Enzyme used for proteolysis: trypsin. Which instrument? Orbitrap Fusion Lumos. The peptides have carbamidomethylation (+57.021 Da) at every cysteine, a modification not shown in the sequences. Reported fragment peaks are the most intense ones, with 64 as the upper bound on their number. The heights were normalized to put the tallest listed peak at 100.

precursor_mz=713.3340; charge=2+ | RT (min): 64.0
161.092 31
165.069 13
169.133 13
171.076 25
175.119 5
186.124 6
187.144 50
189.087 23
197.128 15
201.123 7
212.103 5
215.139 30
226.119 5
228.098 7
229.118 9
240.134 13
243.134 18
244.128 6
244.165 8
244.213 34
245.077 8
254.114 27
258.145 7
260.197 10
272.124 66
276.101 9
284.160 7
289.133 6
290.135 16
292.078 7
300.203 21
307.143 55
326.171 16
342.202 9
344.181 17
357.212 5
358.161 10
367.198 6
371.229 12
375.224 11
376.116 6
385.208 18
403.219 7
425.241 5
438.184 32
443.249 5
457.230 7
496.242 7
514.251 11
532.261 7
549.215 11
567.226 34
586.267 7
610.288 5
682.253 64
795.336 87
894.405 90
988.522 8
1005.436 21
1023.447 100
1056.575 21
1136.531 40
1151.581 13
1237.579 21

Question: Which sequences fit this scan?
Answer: TSTLEVIDEMCK
Probability correct: 99%

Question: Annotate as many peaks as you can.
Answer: y(8) 1023.447; y(7) 894.405; y(6) 795.336; b(3)-H2O 272.124; y(5) 682.253; y(2) 307.143; internal TL-CO 187.144; y(9) 1136.531; y(4) 567.226; y(3) 438.184; a(2) 161.092; internal TL 215.139; b(2)-H2O 171.076; b(2) 189.087; y(10) 1237.579; y(8)-H2O 1005.436; internal LE 243.134; b(4)-H2O 385.208; internal TLE 344.181; b(3) 290.135; internal TLE-H2O 326.171; internal TL-H2O 197.128; a(4) 375.224; b(5)-H2O 514.251; y(4)-H2O 549.215; internal IDE 358.161; internal LEV 342.202; internal EV 229.118; internal DE 245.077; internal EV-CO 201.123; internal EVID 457.230; b(5) 532.261; b(4) 403.219; internal MC 292.078; y(2)-H2O 289.133; internal DEM 376.116; y(10)-H2O++ 610.288; internal TLEV 443.249

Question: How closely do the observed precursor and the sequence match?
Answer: Calculation gives m/z 713.3336, hence an error of +0.5 ppm.

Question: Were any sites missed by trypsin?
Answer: No, none.

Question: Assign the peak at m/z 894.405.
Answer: m/z 894.405 is assigned as y(7), that is, the last 7 residues (VIDEMCK), charge 1+.

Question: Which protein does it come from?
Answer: 40S ribosomal protein S13, putative (EHI_035460, A0A175JJM9), residues 28 to 39 (shared; other genes: 1).